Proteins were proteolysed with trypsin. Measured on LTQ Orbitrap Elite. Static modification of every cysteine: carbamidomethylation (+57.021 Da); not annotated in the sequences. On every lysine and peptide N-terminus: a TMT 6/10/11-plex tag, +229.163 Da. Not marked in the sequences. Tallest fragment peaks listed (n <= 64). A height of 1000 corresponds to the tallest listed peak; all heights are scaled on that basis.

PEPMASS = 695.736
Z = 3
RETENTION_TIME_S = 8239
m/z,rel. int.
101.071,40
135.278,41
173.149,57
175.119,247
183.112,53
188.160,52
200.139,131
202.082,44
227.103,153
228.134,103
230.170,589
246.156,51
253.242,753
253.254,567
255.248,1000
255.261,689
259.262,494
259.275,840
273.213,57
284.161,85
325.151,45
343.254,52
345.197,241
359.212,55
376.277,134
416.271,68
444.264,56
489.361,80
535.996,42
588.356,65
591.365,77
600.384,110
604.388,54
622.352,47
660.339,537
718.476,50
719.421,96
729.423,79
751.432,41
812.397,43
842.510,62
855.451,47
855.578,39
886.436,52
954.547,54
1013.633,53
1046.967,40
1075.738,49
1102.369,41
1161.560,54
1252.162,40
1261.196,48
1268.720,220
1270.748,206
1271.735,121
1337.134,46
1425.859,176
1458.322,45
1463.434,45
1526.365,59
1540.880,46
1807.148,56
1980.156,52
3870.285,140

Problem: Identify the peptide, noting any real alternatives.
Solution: DVTDPEKIEQLIAR 0.99

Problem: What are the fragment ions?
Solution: 175.119 is y_1 | 246.156 is y_2 | 600.384 is y_5 | 729.423 is y_6 | 842.510 is y_7 | 1425.859 is y_10 | 1540.880 is y_11 | 345.197 is b_1 | 444.264 is b_2 | 660.339 is b_4 | 886.436 is b_6 | 622.352 is b_7^2+ | 416.271 is a_2 | 101.071 is immonium Q | 230.170 is intact tag

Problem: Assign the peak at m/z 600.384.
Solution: m/z 600.384: y_5, the last 5 residues (QLIAR), charge 1+.

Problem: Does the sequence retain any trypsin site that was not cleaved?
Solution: Yes, 1; the enzyme did not cut after K7.